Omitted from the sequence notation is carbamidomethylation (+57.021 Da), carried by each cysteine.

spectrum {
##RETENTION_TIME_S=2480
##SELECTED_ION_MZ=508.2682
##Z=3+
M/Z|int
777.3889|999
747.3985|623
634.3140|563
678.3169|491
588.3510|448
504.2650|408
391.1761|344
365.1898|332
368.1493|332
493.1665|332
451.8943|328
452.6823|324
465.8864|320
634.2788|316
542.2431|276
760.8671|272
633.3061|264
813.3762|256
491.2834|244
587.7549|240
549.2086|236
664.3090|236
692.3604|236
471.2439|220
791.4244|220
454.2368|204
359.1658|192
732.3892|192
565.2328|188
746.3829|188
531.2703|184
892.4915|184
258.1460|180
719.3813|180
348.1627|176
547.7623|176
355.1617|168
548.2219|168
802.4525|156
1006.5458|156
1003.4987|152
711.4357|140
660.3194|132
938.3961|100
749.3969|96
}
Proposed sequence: INHPSEVLELDQ[Deamidated]K
Reliability: very likely, 85%
Other possibilities: none of these (long shot, 15%)
Modifications: deamidation on Q12; Formula: C66H107N17O24; Calculated mass: 1521.7675 Da; Precursor mass error: +10.0 ppm; Bond coverage: 7 of 12; Order not fixed by the main ion series: I1-H3, S5-E6, D11-K13
Interpreted peaks:
258.1460  y2-18
348.1627  b3-17
365.1898  b3
391.1761  y3
471.2439  int EVLE
504.2650  y4
531.2703  y9^2
633.3061  y5
660.3194  b6-18
678.3169  b6
746.3829  y6
777.3889  b7

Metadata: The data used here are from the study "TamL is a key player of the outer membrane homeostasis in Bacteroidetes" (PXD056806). The sample analysed here came from Flavobacterium johnsoniae. Digestion of the proteins employed trypsin. Note that the instrument was timsTOF Pro.